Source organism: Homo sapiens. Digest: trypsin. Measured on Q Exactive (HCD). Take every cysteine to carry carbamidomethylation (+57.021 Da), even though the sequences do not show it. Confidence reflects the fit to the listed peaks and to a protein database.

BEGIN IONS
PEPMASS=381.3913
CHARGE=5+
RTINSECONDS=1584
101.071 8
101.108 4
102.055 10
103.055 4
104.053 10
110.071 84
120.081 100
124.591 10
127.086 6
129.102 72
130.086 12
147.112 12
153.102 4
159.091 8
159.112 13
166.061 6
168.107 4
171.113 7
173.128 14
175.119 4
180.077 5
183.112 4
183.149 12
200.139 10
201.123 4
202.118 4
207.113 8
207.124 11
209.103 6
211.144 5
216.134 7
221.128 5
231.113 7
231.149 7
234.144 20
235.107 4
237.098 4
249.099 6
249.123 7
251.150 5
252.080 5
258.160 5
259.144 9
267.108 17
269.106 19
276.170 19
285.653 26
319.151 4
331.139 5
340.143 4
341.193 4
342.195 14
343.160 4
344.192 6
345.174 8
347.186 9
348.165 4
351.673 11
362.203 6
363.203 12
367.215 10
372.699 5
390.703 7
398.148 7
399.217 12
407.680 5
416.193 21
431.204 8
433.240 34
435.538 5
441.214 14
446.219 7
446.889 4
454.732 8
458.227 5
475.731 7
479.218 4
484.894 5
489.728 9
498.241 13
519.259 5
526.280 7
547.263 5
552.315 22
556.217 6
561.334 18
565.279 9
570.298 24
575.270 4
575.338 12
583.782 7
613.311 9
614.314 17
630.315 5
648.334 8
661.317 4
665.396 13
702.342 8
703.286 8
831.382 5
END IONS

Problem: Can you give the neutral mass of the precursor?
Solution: 1901.920 Da. Working: subtract the proton mass 1.00728 from the m/z, then multiply by 5.

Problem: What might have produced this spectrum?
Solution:
* KFSAMHEFQNLHAQSK (0.99)

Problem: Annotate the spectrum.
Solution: 147.112 -> y1; 234.144 -> y2; 362.203 -> y3; 433.240 -> y4; 570.298 -> y5; 285.653 -> y5(2+); 342.195 -> y6(2+); 399.217 -> y7(2+); 446.889 -> y11(3+); 276.170 -> b2; 363.203 -> b3; 565.279 -> b5; 702.342 -> b6; 351.673 -> b6(2+); 831.382 -> b7; 416.193 -> b7(2+); 489.728 -> b8(2+); 129.102 -> y1-H2O; 130.086 -> y1-NH3; 216.134 -> y2-H2O; 344.192 -> y3-H2O; 345.174 -> y3-NH3; 390.703 -> y7-NH3(2+); 454.732 -> y8-NH3(2+); 661.317 -> y11-NH3(2+); 258.160 -> b2-H2O; 259.144 -> b2-NH3; 343.160 -> b6-NH3(2+); 407.680 -> b7-NH3(2+); 101.108 -> a1; 207.113 -> int(FS-CO); 209.103 -> int(HA); 235.107 -> int(FS); 249.099 -> int(HE-H2O); 251.150 -> int(LH); 267.108 -> int(HE); 269.106 -> int(MH); 340.143 -> int(AMH); 398.148 -> int(MHE); 101.071 -> imm. Q; 102.055 -> imm. E; 104.053 -> imm. M; 110.071 -> imm. H; 120.081 -> imm. F

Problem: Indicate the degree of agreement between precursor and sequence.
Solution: With a calculated m/z of 381.3914, the error comes to -0.3 ppm.

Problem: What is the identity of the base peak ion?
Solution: m/z 120.081 represents imm. F, namely the immonium ion of phenylalanine.